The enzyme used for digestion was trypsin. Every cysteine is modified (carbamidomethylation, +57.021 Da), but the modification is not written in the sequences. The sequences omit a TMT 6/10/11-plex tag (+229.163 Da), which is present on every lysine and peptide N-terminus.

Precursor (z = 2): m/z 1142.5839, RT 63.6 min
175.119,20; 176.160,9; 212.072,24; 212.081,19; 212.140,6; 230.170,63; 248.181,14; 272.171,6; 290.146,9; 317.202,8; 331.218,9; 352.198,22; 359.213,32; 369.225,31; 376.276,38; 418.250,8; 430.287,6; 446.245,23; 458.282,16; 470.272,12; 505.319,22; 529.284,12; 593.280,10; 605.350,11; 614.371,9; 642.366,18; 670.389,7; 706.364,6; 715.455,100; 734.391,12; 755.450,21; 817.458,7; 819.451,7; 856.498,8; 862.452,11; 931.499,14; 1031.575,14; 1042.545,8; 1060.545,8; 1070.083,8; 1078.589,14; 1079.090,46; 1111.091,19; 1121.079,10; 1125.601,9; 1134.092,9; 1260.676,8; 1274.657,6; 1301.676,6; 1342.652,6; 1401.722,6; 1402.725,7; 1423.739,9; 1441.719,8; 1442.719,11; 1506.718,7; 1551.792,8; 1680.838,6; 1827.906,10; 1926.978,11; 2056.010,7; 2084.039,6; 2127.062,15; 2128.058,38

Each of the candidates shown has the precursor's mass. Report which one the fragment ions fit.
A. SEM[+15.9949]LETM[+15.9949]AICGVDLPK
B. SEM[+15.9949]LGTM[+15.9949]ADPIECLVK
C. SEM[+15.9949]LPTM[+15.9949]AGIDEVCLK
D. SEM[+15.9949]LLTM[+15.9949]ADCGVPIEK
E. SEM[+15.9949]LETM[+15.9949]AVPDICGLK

Option D: SEM[+15.9949]LLTM[+15.9949]ADCGVPIEK.

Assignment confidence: almost certain, 99%
Labelled peaks:
- tag ion, 230.170
- b1, 317.202
- y1, 376.276
- a2, 418.250
- b2, 446.245
- y2, 505.319
- b3-CH4SO, 529.284
- b3, 593.280
- b4-CH4SO, 642.366
- b4, 706.364
- y4, 715.455
- b5-CH4SO, 755.450
- b5, 819.451
- b6-CH4SO, 856.498
- y7, 1031.575
- y11-CH4SO, 1401.722
- y11-CH4SO M+1, 1402.725